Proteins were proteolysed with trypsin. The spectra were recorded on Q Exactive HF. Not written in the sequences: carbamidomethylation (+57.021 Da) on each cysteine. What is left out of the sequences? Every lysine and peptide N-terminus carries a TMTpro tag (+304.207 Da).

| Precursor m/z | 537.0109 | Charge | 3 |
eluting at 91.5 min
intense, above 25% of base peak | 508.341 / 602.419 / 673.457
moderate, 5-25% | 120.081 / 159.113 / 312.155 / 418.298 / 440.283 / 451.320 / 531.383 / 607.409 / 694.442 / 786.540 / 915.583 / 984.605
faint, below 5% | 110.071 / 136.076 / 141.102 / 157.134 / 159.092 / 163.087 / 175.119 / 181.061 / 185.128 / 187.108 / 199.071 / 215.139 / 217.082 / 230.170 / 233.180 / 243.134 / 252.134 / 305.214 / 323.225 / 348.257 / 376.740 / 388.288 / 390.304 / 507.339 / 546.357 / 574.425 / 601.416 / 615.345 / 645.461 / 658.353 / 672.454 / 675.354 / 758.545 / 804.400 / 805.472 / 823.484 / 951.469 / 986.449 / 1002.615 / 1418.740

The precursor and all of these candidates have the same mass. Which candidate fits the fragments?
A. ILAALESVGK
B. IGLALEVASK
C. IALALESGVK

A

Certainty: very strong
Peak labels:
- y1, 451.32
- y2, 508.34
- y3, 607.41
- y4, 694.44
- y5, 823.48
- b1, 418.30
- b2, 531.38
- b3, 602.42
- b4, 673.46
- b5, 786.54
- b6, 915.58
- b7, 1002.62
- y5-H2O, 805.47
- b7-H2O, 984.61
- a1, 390.30
- a3, 574.43
- a4, 645.46
- a5, 758.55
- int. LA-CO, 157.13
- int. SV-CO, 159.11
- int. LA, 185.13
- int. SV, 187.11
- int. ES-H2O, 199.07
- int. LE-CO, 215.14
- int. ES, 217.08
- int. LE, 243.13
- whole tag, 305.21